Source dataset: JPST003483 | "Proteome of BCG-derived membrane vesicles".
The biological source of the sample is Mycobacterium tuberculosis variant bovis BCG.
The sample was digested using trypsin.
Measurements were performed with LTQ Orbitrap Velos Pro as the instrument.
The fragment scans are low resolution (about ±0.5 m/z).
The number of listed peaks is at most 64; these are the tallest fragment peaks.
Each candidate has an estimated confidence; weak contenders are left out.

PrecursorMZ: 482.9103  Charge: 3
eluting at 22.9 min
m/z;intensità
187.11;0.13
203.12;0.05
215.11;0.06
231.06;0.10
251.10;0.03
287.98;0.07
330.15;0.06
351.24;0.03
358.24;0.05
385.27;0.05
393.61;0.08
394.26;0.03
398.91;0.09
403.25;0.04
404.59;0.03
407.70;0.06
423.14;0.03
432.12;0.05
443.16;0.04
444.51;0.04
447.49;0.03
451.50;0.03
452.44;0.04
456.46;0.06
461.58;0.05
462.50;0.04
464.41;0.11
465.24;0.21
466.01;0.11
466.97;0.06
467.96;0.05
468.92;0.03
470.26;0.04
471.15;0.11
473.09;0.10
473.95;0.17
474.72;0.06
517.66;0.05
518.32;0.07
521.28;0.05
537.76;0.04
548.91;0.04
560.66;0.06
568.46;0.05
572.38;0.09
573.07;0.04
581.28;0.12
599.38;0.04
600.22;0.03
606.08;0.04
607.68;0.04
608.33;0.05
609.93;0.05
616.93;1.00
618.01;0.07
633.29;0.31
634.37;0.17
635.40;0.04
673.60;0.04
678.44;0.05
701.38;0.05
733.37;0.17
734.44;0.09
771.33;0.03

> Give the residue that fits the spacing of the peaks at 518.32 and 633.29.
Between the peaks lies a gap of 114.97, matching aspartate (D), for which the residue mass is 115.03.

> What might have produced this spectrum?
TLSRNEIDDVER
Est. probability: 0.99

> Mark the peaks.
187.11  a2
215.11  b2
398.91  b7-H2O²⁺
403.25  y3
465.24  b8²⁺
518.32  y4
572.38  b5 or b10²⁺
616.93  y10²⁺
633.29  y5
634.37  y5 iso1
701.38  b6

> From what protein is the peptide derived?
Type 1 encapsulin shell protein (enc, I6WZG6), residues 83 to 94.

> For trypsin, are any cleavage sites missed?
Missed after R4; count 1.